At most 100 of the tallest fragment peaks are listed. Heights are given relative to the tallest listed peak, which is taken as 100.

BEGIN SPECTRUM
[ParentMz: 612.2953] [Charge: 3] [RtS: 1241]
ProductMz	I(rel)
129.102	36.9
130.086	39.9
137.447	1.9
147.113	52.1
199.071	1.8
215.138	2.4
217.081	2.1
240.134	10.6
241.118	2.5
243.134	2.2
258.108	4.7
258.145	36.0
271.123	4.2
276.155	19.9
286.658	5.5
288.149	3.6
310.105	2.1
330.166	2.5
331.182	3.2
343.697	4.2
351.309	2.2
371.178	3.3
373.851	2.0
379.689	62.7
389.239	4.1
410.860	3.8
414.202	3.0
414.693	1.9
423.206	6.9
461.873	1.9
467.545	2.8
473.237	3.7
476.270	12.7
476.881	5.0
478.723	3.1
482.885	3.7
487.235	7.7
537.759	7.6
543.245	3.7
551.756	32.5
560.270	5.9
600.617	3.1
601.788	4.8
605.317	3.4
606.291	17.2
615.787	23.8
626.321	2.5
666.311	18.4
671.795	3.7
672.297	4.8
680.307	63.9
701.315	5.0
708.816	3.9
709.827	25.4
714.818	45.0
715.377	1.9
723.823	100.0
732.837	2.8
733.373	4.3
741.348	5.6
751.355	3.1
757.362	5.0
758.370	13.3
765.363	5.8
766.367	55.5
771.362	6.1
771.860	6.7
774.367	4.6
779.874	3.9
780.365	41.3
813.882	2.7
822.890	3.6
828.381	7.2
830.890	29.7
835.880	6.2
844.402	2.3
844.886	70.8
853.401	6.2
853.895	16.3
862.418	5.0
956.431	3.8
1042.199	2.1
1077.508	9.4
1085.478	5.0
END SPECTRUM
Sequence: MRQRADSQEQESLEK
Certainty: 0.99
Chemical formula: C72H123N25O29S | Monoisotopic mass: 1833.8639 Da | Precursor mass error: +0.1 ppm | Share of listed intensity explained: 76% | Bonds covered: 11 of 14 | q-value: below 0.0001 | Protein: Engulfment and cell motility protein 1 (LOC113497273, A0A7E5VW33) | Position in protein: 324-338 | Organism: Trichoplusia ni | Precursor neutral mass: 1833.864 Da | Residues the ladder does not order: M1-R2, Q3-R4, A5-D6
Peak labels: 147.113 is y1, 276.155 is y2, 389.239 is y3, 476.270 is y4, 605.317 is y5, 733.373 is y6, 862.418 is y7, 1077.508 is y9, 774.367 is y13 2+, 288.149 is b2, 286.658 is b4 2+, 758.370 is b6, 379.689 is b6 2+, 423.206 is b7 2+, 487.235 is b8 2+, 551.756 is b9 2+, 615.787 is b10 2+, 680.307 is b11 2+, 723.823 is b12 2+, 780.365 is b13 2+, 844.886 is b14 2+, 129.102 is y1-H2O, 130.086 is y1-NH3, 258.145 is y2-H2O, 844.402 is y7-H2O, 765.363 is y13-H2O 2+, 271.123 is b2-NH3, 626.321 is b5-NH3, 741.348 is b6-NH3, 371.178 is b6-NH3 2+, 828.381 is b7-NH3, 414.202 is b7-H2O 2+, 414.693 is b7-NH3 2+, 956.431 is b8-NH3, 478.723 is b8-NH3 2+, 1085.478 is b9-NH3, 543.245 is b9-NH3 2+, 671.795 is b11-NH3 2+, 714.818 is b12-H2O 2+, 771.362 is b13-H2O 2+, 835.880 is b14-H2O 2+, 606.291 is p-H2O 3+, 199.071 is internal ES-H2O, 215.138 is internal LE-CO, 217.081 is internal ES, 243.134 is internal LE, 258.108 is internal QE, 330.166 is internal ESL, 672.297 is b11-NH3 2+ isotope, 771.860 is b13-H2O 2+ isotope

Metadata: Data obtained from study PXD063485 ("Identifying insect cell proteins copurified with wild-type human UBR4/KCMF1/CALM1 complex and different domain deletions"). The material is from Trichoplusia ni. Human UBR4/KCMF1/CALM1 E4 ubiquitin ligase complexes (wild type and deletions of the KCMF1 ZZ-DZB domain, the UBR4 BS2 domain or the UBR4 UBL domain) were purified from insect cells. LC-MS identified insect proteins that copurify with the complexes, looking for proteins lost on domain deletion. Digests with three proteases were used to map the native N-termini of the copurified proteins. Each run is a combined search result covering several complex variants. Recorded for this sample: strain: High Five cells; material: purified recombinant human UBR4/KCMF1/CALM1 complex with copurified insect proteins; extract: HisTrap affinity and size-exclusion purification. Peptides were generated by digestion with trypsin. Spectra were acquired by HCD fragmentation; the instrument was Orbitrap Exploris 480.